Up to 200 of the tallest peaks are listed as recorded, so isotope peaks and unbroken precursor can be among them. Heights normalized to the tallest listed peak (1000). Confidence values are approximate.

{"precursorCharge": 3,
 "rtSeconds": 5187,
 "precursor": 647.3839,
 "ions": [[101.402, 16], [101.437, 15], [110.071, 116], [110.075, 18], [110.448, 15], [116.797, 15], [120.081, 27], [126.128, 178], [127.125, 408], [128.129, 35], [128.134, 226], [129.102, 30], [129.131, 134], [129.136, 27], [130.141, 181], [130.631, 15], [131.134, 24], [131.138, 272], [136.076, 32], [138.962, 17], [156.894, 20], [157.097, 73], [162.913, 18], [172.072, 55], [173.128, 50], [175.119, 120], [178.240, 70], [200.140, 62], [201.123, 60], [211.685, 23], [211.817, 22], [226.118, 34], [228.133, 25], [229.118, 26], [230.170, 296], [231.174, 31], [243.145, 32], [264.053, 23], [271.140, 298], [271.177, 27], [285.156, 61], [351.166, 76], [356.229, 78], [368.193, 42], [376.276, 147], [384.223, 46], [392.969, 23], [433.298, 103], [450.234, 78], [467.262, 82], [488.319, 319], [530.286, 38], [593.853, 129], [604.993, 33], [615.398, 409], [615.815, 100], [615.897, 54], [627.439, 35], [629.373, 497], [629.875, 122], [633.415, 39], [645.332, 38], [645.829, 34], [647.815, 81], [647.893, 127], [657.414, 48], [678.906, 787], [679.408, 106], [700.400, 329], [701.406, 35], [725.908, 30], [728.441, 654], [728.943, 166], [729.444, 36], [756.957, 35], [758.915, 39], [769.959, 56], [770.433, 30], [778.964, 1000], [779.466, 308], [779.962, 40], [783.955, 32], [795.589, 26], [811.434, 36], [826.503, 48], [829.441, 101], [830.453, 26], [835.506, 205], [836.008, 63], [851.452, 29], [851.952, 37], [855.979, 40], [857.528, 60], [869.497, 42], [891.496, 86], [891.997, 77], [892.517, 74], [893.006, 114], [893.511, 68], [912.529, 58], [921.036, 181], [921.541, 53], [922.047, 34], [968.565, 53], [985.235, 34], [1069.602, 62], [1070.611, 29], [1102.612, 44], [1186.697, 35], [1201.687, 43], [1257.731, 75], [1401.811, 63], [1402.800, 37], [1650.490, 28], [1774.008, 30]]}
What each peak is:
175.119 y1
488.319 y4
700.400 y6
829.441 y7
1186.697 y8
593.853 y8²⁺
1257.731 y9
629.373 y9²⁺
678.906 y10²⁺
728.441 y11²⁺
778.964 y12²⁺
835.506 y13²⁺
921.036 y15²⁺
157.097 b2
271.140 b3
384.223 b4
770.433 b13²⁺
271.177 y2-NH3
811.434 y7-H2O
769.959 y12-H2O²⁺
826.503 y13-H2O²⁺
912.529 y15-NH3²⁺
467.262 b5-H2O
243.145 a3
356.229 a4
172.072 internal-GN
173.128 internal-TV-CO
200.140 internal-NL-CO
201.123 internal-TV
228.133 internal-NL
285.156 internal-GNL
627.439 internal-VVAK(tmt)
657.414 internal-VAK(tmt)E
230.170 cleaved tag
126.128 reporter
127.125 reporter
128.129 reporter
128.134 reporter
129.131 reporter
129.136 reporter
130.141 reporter
131.134 reporter
131.138 reporter
231.174 cleaved tag+i
629.875 y9²⁺+i
679.408 y10²⁺+i
701.406 y6+i
728.943 y11²⁺+i
729.444 y11²⁺+2i
779.466 y12²⁺+i
779.962 y12²⁺+2i
836.008 y13²⁺+i
921.541 y15²⁺+i
922.047 y15²⁺+2i
Assignment: VGNLTVVAK(tmt)EPDSILR - near certain, 99%
Calculated mass: 1939.1305 Da | Backbone bonds with an ion: 13 of 15 | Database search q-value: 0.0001 | Species: Felis catus | Observed mass: 1939.130 Da | Stretches of unproven order: P11-D12

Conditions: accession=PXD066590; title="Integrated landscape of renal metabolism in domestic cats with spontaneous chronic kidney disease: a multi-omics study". Species sampled: Felis catus. Sample conditions: material: kidney medulla. Cleavage enzyme: trypsin. The peptides were measured on Orbitrap Fusion Lumos.